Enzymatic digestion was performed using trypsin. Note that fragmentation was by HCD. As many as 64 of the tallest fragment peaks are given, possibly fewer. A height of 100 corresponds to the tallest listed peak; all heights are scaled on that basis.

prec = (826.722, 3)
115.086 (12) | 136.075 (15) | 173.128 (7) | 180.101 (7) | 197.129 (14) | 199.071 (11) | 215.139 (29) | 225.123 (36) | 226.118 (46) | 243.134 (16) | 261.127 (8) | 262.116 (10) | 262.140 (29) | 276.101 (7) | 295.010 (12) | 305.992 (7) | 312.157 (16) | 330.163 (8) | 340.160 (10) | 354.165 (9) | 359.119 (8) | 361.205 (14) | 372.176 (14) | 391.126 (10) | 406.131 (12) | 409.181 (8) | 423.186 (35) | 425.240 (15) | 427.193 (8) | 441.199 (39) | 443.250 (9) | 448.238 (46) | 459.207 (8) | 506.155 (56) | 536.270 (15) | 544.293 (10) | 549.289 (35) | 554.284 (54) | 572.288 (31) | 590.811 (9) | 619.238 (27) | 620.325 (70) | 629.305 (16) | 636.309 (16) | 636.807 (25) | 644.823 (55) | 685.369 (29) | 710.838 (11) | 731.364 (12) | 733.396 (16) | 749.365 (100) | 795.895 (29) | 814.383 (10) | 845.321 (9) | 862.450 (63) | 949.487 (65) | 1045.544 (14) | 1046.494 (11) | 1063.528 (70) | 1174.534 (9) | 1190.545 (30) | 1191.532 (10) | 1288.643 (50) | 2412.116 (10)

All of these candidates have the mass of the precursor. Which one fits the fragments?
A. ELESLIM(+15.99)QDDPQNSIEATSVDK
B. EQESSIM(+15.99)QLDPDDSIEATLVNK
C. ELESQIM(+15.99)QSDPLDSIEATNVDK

A. How many b and y ions does each candidate match? 17 for A, 1 for B and 5 for C.

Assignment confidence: 99%
Fragment ions: y2 262.140; y3 361.205; y4 448.238; y5 549.289; y6 620.325; y7 749.365; y8 862.450; y9 949.487; y10 1063.528; y12 1288.643; y12²⁺ 644.823; b2 243.134; b3 372.176; b4 459.207; b5 572.288; b6 685.369; b10 1190.545; y7-H2O 731.364; y10-NH3 1046.494; y12-NH3²⁺ 636.309; b2-H2O 225.123; b3-H2O 354.165; b4-H2O 441.199; b5-H2O 554.284; a2 215.139; PQ internal 226.118; IM(+15.99) internal 261.127; M(+15.99)Q internal 276.101; LES-H2O internal 312.157; LES internal 330.163; PQN internal 340.160; QDD internal 359.119; M(+15.99)QD internal 391.126; PQNS internal 427.193; LESL internal 443.250; M(+15.99)QDD internal 506.155